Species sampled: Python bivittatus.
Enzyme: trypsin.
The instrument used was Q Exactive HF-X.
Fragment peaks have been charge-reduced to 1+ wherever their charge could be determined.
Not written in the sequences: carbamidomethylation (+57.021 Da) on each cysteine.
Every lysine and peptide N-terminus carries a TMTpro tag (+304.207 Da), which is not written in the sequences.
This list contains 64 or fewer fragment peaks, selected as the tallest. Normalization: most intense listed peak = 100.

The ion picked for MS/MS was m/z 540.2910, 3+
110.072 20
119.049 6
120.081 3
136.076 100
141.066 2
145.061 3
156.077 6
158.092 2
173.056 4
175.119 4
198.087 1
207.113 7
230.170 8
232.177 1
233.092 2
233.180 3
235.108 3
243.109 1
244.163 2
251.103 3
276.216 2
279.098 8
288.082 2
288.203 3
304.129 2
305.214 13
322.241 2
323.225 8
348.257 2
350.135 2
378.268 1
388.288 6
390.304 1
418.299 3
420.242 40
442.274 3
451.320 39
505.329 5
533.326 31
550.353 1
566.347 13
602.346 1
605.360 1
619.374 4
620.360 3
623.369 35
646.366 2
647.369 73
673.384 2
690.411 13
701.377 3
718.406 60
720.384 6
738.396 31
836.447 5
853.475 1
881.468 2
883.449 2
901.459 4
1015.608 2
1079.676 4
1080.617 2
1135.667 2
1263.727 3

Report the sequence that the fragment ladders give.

At charge 3+, a precursor m/z of 540.2910 gives a neutral mass of 1617.851 Da.

y series, C-terminal end first, starting from the mass of water plus a proton (19.018):
y1 451.320: +432.302 = K(+304.21)
y2 566.347: +115.027 = D
y3 623.369: +57.022 = G
y4 738.396: +115.027 = possibly D
y5 901.459: +163.063 = Y
Intact peptide (MH+) less the final y ion: 717.40 = a gap of unknown composition

b ions read from the N-terminal end; the starting point is a proton (1.007):
b1 420.242: +419.235 = D with the terminal +304.21
b2 533.326: +113.084 = L/I
b3 647.369: +114.043 = N
b4 718.406: +71.037 = A
b5 881.468: +163.062 = Y

Result: DLNAY<gap 115.027>GDK, incomplete where a mass is shown. Any L could be I.

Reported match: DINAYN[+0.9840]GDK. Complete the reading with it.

- N[+0.9840]: calculated 115.027, observed 115.027
Whole peptide: calculated 1617.850 Da, measured 1617.851.

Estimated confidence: 99%
Fragment matches:
136.076 → imm(Y)
647.369 → b3
718.406 → b4
420.242 → b1
451.320 → y1
623.369 → y3
738.396 → y4
533.326 → b2
305.214 → whole tag
690.411 → a4
566.347 → y2
279.098 → YN[+0.9840] internal
207.113 → AY-CO internal
720.384 → y4-H2O
505.329 → a2
173.056 → N[+0.9840]G internal
619.374 → a3
901.459 → y5
251.103 → YN[+0.9840]-CO internal
701.377 → b4-NH3
145.061 → N[+0.9840]G-CO internal
235.108 → AY internal
881.468 → b5
883.449 → y5-H2O
350.135 → AYN[+0.9840] internal
288.082 → N[+0.9840]GD internal
853.475 → a5
605.360 → y3-H2O